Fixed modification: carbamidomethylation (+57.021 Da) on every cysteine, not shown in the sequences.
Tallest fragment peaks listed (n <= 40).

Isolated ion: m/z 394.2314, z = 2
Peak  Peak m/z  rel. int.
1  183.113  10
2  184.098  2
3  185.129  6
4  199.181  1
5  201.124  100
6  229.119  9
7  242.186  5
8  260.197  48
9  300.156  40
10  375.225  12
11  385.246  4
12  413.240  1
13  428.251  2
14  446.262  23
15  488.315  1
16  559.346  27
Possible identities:
1. DLIADLK | probable, 85%
2. another sequence or form | unlikely, 15%
Molecular formula: C35H62N8O12
Monoisotopic mass: 786.4487 Da
Precursor mass error: -0.6 ppm
Explained intensity: 95%
Cleavages seen: 4 of 6
Residues the ladder does not order: D1-L2, L6-K7
Peaks accounted for: [(185.129, "internal-IA"), (201.124, "a2"), (229.119, "b2"), (242.186, "y2-H2O"), (260.197, "y2"), (300.156, "internal-IAD"), (375.225, "y3"), (385.246, "a4"), (413.240, "b4"), (428.251, "y4-H2O"), (446.262, "y4"), (559.346, "y5")]

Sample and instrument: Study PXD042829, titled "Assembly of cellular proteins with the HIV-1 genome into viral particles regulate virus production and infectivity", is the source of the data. Derived from Homo sapiens. The protease here was trypsin. For these measurements the instrument was Q Exactive. Multiply charged fragments may be listed at their singly charged m/z, since the data were charge-deconvoluted.